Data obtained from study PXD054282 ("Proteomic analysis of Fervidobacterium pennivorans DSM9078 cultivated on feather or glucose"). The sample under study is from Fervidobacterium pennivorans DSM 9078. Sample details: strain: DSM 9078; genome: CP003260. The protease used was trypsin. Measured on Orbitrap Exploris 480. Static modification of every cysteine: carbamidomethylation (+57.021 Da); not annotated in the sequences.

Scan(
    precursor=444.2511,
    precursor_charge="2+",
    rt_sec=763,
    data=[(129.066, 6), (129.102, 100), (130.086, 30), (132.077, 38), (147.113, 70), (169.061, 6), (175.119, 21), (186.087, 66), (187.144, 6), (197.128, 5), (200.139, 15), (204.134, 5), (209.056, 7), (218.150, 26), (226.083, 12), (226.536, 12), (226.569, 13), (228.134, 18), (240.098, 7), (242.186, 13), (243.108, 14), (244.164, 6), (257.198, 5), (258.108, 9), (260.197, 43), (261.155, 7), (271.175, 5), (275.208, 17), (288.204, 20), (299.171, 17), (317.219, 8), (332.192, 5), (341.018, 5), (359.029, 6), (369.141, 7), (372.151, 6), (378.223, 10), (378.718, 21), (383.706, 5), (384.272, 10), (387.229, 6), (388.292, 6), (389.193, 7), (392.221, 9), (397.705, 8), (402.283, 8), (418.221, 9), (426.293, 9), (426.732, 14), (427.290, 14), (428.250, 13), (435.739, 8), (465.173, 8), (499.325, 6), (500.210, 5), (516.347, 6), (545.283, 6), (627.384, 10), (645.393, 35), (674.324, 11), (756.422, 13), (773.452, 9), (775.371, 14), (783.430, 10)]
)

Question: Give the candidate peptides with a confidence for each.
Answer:
  NQEQLKK, probability 99%

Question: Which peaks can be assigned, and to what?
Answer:
129.102 → y1-H2O+
147.113 → y1+
645.393 → y5+
130.086 → y1-NH3+
378.718 → y6-NH3++
275.208 → y2+
243.108 → b2+
756.422 → y6-NH3+
226.083 → b2-NH3+
627.384 → y5-H2O+
378.223 → y6-H2O++
773.452 → y6+
435.739 → parent-NH3++
372.151 → b3+
387.229 → y6++
388.292 → y3+
499.325 → y4-NH3+
516.347 → y4+
500.210 → b4+
257.198 → y2-H2O+